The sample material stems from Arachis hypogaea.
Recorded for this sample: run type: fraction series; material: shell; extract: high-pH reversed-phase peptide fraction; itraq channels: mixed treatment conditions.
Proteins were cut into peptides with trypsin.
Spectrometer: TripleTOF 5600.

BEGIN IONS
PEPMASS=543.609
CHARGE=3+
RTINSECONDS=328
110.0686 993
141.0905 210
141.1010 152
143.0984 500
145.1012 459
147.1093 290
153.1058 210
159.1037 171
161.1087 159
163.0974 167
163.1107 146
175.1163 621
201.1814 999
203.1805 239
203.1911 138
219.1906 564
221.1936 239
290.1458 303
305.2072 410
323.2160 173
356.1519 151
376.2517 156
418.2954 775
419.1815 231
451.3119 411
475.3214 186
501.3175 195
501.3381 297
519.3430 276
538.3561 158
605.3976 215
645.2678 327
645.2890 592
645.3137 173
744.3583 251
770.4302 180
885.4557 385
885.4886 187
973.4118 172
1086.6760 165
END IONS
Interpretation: (itraq8)-LTHNDVPEEDR - 99%
Mods: an iTRAQ 8-plex tag on the N-terminus
Chemical formula: C61[13C]7H109N20[15N]O25
Calculated monoisotopic mass: 1627.8109 Da
Share of listed intensity explained: 37%
Cleavages seen: 8 of 10
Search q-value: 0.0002
Precursor neutral mass: 1627.805 Da
Residues whose order the peaks leave open: N4-D5, P7-E8
Ions assigned: 110.07 = immonium H, 175.12 = y1, 290.15 = y2, 418.30 = b1, 419.18 = y3, 501.34 = b2-H2O, 519.34 = b2, 645.29 = y5, 744.36 = y6, 885.49 = b5, 973.41 = y8